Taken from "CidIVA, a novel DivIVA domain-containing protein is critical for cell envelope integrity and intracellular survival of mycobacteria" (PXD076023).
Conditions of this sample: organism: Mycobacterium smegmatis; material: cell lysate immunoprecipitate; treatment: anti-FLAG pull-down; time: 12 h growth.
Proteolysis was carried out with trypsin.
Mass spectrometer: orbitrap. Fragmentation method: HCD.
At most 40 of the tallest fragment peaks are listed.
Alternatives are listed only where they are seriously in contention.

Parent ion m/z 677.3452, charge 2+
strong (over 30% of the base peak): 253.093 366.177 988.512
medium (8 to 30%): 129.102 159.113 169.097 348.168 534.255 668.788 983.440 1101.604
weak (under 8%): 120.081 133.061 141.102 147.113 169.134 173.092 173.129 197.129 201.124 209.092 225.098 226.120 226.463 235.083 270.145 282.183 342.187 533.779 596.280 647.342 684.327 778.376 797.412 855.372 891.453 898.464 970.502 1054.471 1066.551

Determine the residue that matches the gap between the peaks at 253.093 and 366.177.
The difference is 113.084, which corresponds to leucine or isoleucine (L/I), residue mass 113.084.

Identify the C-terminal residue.
Lysine, written K.

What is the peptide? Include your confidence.
DHIPLMIGGSGEK
Assignment confidence: 0.99

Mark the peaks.
129.102: y1-H2O
147.113: y1
225.098: a2
235.083: b2-H2O
253.093: b2
342.187: internal-PLM
348.168: b3-H2O
366.177: b3
534.255: y6
647.342: y7
778.376: y8
891.453: y9
970.502: y10-H2O
988.512: y10
1101.604: y11

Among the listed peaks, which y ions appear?
y1, y6, y7, y8, y9, y10 and y11.